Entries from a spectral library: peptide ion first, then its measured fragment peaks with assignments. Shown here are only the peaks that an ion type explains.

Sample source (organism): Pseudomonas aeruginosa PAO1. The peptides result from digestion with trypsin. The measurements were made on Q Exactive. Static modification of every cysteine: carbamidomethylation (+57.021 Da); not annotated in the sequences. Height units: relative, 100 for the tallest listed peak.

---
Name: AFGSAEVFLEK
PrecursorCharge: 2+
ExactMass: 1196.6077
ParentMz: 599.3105
m_z: [159.077,191.117,201.086,205.096,219.112,229.117,258.144,276.130,276.155,288.117,345.142,363.166,389.240,536.305,635.375,764.411,835.445,922.486,979.509]
height: [2,100,3,4,31,2,13,4,10,3,4,3,17,33,13,9,15,8,44]
label: ["internal-SA","a2+","internal-AE","internal-FG","b2+","internal-EV","y2-H2O+","b3+","y2+","internal-SAE","internal-GSAE","b4+","y3+","y4+","y5+","y6+","y7+","y8+","y9+"]
Estimated probability: 0.99

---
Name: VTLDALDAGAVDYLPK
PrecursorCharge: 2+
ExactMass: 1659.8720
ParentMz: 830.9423
m_z: [173.128,183.113,201.123,215.139,226.154,229.117,244.165,296.196,300.153,315.130,330.166,357.250,401.202,429.231,482.258,520.313,635.332,734.410,862.467,933.504,1048.524,1161.605,1232.646,1347.681]
height: [10,14,19,5,13,11,100,11,20,3,11,5,17,5,5,16,5,6,16,15,25,14,6,10]
label: ["a2+","b2-H2O+","b2+","internal-TL","y2-H2O+","internal-LD","y2+","b3-H2O+","internal-LDA","internal-DAGA","internal-TLD","y3+","internal-TLDA","b4+","b5-H2O+","y4+","y5+","y6+","y8+","y9+","y10+","y11+","y12+","y13+"]
Estimated probability: 0.99

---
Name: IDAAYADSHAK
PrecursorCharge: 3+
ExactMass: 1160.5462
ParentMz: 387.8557
m_z: [201.123,218.149,229.118,258.108,296.134,300.154,355.205,396.188,411.162,442.239,557.270,628.305,791.370,844.394,862.408]
height: [55,19,61,50,19,22,33,20,33,64,62,100,68,11,29]
label: ["a2+","y2+","b2+","internal-DAA","internal-SHA","b3+","y3+","y7++","internal-ADSH","y4+","y5+","y6+","y7+","y8-H2O+","y8+"]
Estimated probability: 0.99